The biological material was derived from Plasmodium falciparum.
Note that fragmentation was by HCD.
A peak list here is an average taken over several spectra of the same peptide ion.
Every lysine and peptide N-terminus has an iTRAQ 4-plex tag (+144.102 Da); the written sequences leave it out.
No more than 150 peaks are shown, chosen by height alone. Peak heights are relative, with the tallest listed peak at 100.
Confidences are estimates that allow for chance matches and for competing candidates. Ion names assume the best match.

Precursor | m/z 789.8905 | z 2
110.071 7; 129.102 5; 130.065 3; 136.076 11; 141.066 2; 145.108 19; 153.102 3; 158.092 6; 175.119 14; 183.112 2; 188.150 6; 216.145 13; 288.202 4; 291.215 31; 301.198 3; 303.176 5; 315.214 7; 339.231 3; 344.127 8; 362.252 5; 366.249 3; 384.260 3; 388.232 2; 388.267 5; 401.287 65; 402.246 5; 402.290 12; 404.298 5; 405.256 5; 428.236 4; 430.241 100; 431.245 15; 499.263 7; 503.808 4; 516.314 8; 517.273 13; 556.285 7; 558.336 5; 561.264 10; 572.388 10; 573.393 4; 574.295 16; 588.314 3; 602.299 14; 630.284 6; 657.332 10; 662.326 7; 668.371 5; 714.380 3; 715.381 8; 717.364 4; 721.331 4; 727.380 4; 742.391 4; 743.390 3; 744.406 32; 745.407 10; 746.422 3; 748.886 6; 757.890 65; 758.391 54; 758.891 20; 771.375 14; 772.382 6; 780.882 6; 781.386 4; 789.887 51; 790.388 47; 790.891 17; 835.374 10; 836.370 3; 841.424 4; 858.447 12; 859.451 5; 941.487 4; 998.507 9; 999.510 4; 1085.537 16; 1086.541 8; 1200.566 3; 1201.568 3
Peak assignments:
175.12: y_1 +R
288.20: y_2 +L
401.29: y_3 +L
516.31: y_4 +D
744.41: y_6 +PM
858.45: y_7 +N
216.15: b_1 +A
315.21: b_2 +V
430.24: b_3 +D
517.27: b_4 +S
574.30: b_5 +G
721.33: b_6 +M[+15.9949]
835.37: b_7 +N
158.09: y_1-NH3
384.26: y_3-NH3
727.38: y_6-NH3
841.42: y_7-NH3
941.49: y_8-CH4SO
998.51: y_9-CH4SO
1085.54: y_10-CH4SO
1200.57: y_11-CH4SO
499.26: b_4-H2O
556.29: b_5-H2O
657.33: b_6-CH4SO
771.38: b_7-CH4SO
188.15: a_1
402.25: a_3
757.89: prec-CH4SO 2+
780.88: prec-H2O 2+
789.89: prec 2+
344.13: PMD internal
145.11: cleaved tag
402.29: y_3 isotope
431.25: b_3 isotope
745.41: y_6 isotope
746.42: y_6 2nd isotope
758.39: prec-CH4SO 2+ isotope
758.89: prec-CH4SO 2+ 2nd isotope
772.38: b_7-CH4SO isotope
781.39: prec-H2O 2+ isotope
790.39: prec 2+ isotope
790.89: prec 2+ 2nd isotope
836.37: b_7 isotope
859.45: y_7 isotope
999.51: y_9-CH4SO isotope
1086.54: y_10-CH4SO isotope
1201.57: y_11-CH4SO isotope
Call: AVDSGM[+15.9949]NPMDLLR - secure
Mods: oxidation on M6
Residues the ladder does not order: P8-M9